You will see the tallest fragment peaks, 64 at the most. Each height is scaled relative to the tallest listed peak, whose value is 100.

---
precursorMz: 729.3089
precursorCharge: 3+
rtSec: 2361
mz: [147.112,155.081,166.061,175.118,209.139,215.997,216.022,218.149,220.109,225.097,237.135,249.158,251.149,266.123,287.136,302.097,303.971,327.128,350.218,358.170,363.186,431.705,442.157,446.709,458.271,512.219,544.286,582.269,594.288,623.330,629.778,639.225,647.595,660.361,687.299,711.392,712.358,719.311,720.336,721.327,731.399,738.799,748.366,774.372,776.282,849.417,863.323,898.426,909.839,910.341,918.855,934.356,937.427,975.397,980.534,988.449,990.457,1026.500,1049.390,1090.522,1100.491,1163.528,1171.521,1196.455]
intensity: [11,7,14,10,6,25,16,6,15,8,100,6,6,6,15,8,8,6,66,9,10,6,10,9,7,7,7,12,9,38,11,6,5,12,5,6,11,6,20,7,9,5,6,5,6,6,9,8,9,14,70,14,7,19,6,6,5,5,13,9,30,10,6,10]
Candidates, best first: none found
Precursor neutral mass: 2184.905 Da

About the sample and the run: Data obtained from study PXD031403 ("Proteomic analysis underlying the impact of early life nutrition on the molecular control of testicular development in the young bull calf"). Biological source: Bos taurus. Sample conditions: material: testes parenchyma. Enzyme: trypsin. Fragment spectra were generated by HCD and measured on Q Exactive.